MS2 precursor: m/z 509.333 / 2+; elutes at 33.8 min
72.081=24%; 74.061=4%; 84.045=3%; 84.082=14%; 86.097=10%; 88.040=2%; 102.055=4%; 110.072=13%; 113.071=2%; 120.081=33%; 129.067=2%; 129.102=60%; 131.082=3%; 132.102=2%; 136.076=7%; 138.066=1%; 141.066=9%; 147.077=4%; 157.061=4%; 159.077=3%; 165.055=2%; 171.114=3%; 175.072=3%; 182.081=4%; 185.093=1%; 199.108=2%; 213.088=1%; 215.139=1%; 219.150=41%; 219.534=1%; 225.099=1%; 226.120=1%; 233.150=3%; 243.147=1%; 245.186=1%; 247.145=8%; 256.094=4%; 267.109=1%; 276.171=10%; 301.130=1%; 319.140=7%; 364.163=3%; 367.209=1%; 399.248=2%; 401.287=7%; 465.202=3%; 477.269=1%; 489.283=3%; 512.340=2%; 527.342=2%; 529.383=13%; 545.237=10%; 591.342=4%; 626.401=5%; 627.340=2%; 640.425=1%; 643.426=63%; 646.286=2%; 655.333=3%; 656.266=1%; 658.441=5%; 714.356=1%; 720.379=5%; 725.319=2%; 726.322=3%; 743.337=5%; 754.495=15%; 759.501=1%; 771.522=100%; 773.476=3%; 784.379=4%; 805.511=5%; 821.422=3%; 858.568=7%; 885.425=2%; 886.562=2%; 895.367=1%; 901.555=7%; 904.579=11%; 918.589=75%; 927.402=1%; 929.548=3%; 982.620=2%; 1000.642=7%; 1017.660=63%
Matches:
- VFKNKRIL - 0.99
Modified residues: none
Molecular formula: C48H84N14O10
Theoretical neutral mass: 1016.6495 Da
Bonds covered: 7 of 7
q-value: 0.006
Source protein: Large ribosomal subunit protein eL19 (RPL19, P84098)
Residues: 131-138
Protein's organism: Homo sapiens
Residues whose order the peaks leave open: none
What each peak is: 72.081 -> immonium V, 84.082 -> immonium K-NH3, 86.097 -> immonium L/I, 120.081 -> immonium F, 132.102 -> y1, 219.150 -> a2, 243.147 -> int KN, 245.186 -> y2, 247.145 -> b2, 276.171 -> int FK, 399.248 -> int NKR, 401.287 -> y3, 489.283 -> b4, 527.342 -> int KNKR, 529.383 -> y4, 626.401 -> y5-NH3, 643.426 -> y5, 754.495 -> y6-NH3, 771.522 -> y6, 773.476 -> b6, 858.568 -> a7, 886.562 -> b7, 901.555 -> y7-NH3, 918.589 -> y7, 1017.660 -> parent

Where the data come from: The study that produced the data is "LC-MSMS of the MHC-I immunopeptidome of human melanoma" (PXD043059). The sample analysed here came from Homo sapiens. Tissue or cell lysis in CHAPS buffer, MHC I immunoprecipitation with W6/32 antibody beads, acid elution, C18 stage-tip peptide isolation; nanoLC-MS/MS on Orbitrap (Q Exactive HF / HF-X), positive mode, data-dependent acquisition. No protease step here; the peptides were measured undigested.